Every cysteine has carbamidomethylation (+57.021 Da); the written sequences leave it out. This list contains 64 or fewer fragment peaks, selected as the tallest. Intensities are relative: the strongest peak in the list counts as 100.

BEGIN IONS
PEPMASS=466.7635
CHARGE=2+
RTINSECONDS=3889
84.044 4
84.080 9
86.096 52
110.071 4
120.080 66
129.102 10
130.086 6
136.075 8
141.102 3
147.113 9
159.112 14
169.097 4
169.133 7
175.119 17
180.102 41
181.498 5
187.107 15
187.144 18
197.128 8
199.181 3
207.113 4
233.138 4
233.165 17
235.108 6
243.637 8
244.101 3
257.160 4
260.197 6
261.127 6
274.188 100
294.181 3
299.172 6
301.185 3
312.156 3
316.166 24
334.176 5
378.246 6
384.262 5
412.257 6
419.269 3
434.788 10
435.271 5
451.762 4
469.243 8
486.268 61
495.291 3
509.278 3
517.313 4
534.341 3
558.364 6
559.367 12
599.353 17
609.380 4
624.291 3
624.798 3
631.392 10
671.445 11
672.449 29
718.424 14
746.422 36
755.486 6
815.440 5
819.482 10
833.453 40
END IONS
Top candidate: VSFIPDVR
Confidence: 0.99
Precursor mass error: -0.3 ppm
Intensity explained: 59%
Protein's organism: Toxoplasma gondii
Residues whose order the peaks leave open: P5-D6
Fragment assignments: 86.096 -> imm(L/I), 120.080 -> imm(F), 159.112 -> a2, 169.097 -> b2-H2O, 175.119 -> y1, 187.107 -> b2, 207.113 -> int(SF-CO), 235.108 -> int(SF), 243.637 -> y4^2, 257.160 -> y2-NH3, 274.188 -> y2, 312.156 -> int(PDV), 316.166 -> b3-H2O, 334.176 -> b3, 469.243 -> y4-NH3, 486.268 -> y4, 599.353 -> y5, 746.422 -> y6, 815.440 -> y7-H2O, 833.453 -> y7
Looks chimeric with: TLSPVLFR, charge 2, m/z 466.78; its peaks: 435.271 -> y3, 534.341 -> y4, 631.392 -> y5, 718.424 -> y6

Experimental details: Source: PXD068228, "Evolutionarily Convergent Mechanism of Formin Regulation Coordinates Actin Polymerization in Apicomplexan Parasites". This sample is of Toxoplasma gondii ME49 origin. Enzymatic digestion was performed using trypsin. Measurements were performed with Orbitrap Eclipse as the instrument.